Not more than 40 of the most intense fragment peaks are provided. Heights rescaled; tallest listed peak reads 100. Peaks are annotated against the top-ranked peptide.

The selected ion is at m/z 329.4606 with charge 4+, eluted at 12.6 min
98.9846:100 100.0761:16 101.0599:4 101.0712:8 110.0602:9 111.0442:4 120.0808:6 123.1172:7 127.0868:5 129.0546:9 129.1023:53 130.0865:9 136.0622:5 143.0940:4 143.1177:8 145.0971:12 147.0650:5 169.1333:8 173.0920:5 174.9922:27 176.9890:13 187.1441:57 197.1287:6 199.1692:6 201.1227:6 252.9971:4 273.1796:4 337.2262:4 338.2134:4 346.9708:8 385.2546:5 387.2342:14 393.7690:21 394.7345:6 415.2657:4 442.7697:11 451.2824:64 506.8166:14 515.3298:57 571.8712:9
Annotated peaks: 129.10 (y1-H2O), 130.09 (y1-NH3), 145.10 (a2), 173.09 (b2), 337.23 (y5++), 385.25 (y6-NH3++), 393.77 (y6++), 415.27 (y10+++), 442.77 (y7-NH3++), 451.28 (y7++), 506.82 (y8-NH3++), 515.33 (y8++), 571.87 (y9++)
Best hit: ATLKDITRRLK
Estimated confidence: 99%
Mods: none | Elemental formula: C57H107N19O16 | Monoisotopic mass: 1313.8143 Da | Mass error: -0.8 ppm | Share of listed intensity explained: 43% | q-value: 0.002 | From protein: ATP synthase F(1) complex subunit gamma, mitochondrial (ATP5F1C, P36542) | Measured neutral mass: 1313.813 Da | Order not shown by the fragments: T7-K11

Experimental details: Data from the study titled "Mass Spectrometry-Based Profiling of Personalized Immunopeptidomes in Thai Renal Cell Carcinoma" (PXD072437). The sample originates from Homo sapiens. Experimental condition: material: kidney tumour tissue; clinical group: renal cell carcinoma; extract: HLA class I immunopeptides (W6/32 immunoprecipitation); fraction: 2. The peptides were analyzed without enzymatic digestion. These spectra were measured on Q Exactive HF.